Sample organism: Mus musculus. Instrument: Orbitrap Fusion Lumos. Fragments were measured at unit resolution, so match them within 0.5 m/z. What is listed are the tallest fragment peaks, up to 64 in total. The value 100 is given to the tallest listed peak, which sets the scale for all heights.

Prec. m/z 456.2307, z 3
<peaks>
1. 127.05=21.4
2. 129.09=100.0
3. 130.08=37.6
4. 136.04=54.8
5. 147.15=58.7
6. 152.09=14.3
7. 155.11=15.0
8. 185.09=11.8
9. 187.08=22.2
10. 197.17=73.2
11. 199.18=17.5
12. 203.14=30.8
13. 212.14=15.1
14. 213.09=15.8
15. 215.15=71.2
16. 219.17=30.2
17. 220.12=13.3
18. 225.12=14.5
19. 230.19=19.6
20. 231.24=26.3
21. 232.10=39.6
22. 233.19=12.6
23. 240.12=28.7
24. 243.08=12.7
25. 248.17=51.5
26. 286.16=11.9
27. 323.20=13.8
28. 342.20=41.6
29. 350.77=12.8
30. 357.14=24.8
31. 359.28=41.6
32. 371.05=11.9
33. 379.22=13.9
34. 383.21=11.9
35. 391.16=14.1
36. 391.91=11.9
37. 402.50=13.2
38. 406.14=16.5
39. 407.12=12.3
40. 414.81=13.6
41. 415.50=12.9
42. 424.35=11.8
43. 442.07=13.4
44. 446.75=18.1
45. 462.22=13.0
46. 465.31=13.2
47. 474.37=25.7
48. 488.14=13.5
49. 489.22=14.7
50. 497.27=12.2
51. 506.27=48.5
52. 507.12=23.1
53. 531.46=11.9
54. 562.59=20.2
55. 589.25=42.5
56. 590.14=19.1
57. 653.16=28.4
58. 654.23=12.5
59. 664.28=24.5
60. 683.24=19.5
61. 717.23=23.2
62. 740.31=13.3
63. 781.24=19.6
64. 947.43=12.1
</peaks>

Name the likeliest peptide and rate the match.
ELITEKM[+15.9949]EETK
Probability correct: 0.99

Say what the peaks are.
129.09	y1-H2O
215.15	a2
147.15	y1
248.17	y2
506.27	y4
653.16	y5
781.24	y6
230.19	y2-H2O
489.22	y4-NH3
225.12	b2-H2O
391.16	y6(2+)
243.08	b2
654.23	y5 isotope

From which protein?
Protein FAM210A (Fam210a, Q8BGY7), residues 242 to 252.

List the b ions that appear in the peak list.
b2.

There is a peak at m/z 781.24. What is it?
Peak at m/z 781.24, assigned y6: the last 6 residues (KMEETK), charge 1+.